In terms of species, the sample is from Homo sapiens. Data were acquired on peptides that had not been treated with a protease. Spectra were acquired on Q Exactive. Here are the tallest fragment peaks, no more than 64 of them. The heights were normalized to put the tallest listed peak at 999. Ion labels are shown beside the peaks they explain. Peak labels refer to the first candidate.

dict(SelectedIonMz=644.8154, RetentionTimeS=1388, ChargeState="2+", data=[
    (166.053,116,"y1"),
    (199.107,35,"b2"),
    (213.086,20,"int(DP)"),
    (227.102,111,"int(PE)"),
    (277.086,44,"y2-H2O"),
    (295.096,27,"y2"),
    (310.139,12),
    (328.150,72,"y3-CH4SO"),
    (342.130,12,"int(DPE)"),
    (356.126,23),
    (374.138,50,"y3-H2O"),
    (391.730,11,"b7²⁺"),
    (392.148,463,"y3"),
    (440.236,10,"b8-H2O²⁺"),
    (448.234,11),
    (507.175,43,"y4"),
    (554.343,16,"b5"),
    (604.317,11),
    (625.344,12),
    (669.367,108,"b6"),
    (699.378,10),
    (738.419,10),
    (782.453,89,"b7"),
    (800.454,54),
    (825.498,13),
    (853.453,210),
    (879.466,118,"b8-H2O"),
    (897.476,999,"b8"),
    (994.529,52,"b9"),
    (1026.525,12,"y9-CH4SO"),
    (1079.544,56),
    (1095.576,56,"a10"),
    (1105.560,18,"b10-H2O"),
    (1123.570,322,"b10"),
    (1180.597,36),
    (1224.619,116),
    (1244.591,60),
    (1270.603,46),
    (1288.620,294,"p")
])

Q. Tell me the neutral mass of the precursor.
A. 1287.616 Da. Working: subtract the proton mass 1.00728 from the m/z, then multiply by 2.

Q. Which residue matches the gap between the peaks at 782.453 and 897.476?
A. Here the gap is 115.023, a match for aspartate (D) with its residue mass of 115.027.

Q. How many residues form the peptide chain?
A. 11 amino acid residues.

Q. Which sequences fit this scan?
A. TPRKADLDPEM(ox)
Match probability: 99%

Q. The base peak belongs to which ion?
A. m/z 897.476 corresponds to b8, i.e. the first 8 residues (TPRKADLD), charge 1+.

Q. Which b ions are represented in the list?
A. b2, b5, b6, b7, b8, b9 and b10.

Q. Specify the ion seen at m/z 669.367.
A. You are looking at b6 at m/z 669.367, which corresponds to the first 6 residues (TPRKAD), charge 1+.